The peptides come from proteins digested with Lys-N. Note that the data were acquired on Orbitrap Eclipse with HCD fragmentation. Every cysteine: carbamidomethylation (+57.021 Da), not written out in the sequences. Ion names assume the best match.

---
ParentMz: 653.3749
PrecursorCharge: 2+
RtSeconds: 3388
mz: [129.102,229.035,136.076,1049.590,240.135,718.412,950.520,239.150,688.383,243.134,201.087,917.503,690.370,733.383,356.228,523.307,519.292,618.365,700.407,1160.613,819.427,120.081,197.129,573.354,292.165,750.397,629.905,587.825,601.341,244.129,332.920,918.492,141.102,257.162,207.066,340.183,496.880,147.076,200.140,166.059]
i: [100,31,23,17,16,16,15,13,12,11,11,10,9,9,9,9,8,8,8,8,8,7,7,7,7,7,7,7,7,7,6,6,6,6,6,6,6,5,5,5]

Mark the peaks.
ion	m/z
imm(Y)	136.076
b2-H2O	239.150
b2-NH3	240.135
y2-H2O	243.134
b2	257.162
b3	356.228
b4	519.292
b9^2+	523.307
y5	573.354
b10^2+	587.825
b5-NH3	601.341
b5	618.365
y6	688.383
b6	733.383
y8	950.520
y9	1049.590
y10-NH3	1160.613

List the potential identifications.
- KQVYVDKLAEL	99%

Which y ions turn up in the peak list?
y5, y6, y8 and y9.

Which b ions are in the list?
b2, b3, b4, b5, b6, b9 and b10.